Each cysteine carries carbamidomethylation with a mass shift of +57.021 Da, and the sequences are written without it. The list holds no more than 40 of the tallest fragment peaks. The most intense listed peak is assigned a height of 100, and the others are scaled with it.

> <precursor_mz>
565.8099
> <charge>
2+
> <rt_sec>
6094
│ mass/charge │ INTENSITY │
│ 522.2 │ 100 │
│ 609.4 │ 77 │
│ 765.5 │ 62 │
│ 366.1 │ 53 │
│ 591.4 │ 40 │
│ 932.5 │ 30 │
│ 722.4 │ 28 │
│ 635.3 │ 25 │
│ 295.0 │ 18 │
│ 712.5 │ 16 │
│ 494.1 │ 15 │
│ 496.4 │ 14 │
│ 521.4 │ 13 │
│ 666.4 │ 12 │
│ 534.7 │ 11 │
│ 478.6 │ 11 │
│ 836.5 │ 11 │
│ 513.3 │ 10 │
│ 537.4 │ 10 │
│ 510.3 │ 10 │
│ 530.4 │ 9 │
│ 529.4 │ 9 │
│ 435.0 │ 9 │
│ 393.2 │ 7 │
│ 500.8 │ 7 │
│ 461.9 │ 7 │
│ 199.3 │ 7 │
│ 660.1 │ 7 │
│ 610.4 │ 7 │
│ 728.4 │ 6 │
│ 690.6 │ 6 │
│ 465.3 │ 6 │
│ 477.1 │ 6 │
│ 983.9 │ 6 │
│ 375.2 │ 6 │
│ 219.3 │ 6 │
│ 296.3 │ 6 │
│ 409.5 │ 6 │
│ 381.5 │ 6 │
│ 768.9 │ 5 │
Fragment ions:
y2 +M[+15.9949]E	295.0
y3 +A	366.1
y4 +V	465.3
y5 +G	522.2
y6 +L	635.3
y7 +S	722.4
y9 +PL	932.5
b2 +VV	199.3
b3 +P	296.3
b5 +LS	496.4
b6 +L	609.4
b7 +G	666.4
b8 +V	765.5
b9 +A	836.5
b6-H2O	591.4
b6 M+1	610.4
Best candidate: VVPLSLGVAM[+15.9949]E
Estimated confidence: 0.99
Formula: C50H87N11O16S
Theoretical neutral mass: 1129.6053 Da
Precursor mass error: -0.0 ppm
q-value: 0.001
Observed mass: 1129.605 Da
Cleavage: one end was not made by the enzyme
Stretches of unproven order: M10-E11

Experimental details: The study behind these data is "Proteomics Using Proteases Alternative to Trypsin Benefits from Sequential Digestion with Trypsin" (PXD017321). The sample was sourced from Schizosaccharomyces pombe OY26. Cells lysed in RIPA with protease inhibitors, short in-gel run on 4-12% Bis-Tris gel, reduction/alkylation, in-gel digestion (AspN or GluC, 16 h), C18 StageTip desalting; nanoLC C18 110 min gradient, Orbitrap Elite, top-20 CID in ion trap. The sample: strain: oy26; material: whole cell lysate; extract: in-gel digest with GluC. The digesting enzyme was Glu-C. Run on LTQ Orbitrap Elite, fragmented with CID. Expect fragment mass errors of up to 0.5 m/z.